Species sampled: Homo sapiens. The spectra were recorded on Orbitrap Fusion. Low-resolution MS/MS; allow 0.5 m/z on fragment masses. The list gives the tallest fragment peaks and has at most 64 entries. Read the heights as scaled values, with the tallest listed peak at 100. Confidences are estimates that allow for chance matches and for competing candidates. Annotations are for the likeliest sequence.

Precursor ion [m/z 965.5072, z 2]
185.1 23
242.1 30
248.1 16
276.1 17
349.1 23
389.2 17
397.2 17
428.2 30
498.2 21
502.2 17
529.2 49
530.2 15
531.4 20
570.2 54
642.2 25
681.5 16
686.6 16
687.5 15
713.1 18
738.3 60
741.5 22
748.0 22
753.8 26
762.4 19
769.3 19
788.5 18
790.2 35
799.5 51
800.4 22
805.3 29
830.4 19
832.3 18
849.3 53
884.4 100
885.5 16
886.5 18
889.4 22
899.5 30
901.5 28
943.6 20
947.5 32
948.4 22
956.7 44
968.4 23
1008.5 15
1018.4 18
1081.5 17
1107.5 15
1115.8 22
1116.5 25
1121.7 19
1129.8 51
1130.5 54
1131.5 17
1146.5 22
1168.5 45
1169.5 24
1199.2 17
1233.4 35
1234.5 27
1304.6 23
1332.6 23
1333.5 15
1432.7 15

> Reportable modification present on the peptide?
Yes. Modification list: a heavy SILAC label on K2, a heavy SILAC label on K6 and a heavy SILAC label on K16.

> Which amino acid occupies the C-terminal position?
It is lysine (K).

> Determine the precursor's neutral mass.
1929.000 Da; that is (m/z − 1.00728) times 2.

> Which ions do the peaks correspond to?
242.1 y2 +SK(+8), 428.2 y4 +GE, 529.2 y5 +T, 642.2 y6 +I, 805.3 y7 +Y, 968.4 y8 +Y, 1081.5 y9 +I, 1168.5 y10 +S, 1304.6 y11 +K(+8), 1432.7 y12 +Q, 397.2 b3 +MK(+8)E, 498.2 b4 +T, 762.4 b6 +QK(+8), 849.3 b7 +S, 832.3 b7-NH3, 1107.5 b9-H2O, 956.7 prec-H2O^2+, 530.2 y5 M+1, 1169.5 y10 M+1

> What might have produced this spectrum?
MK(+8)ETQK(+8)SIYYITGESK(+8) (prob. 99%)

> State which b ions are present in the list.
b3, b4, b6 and b7.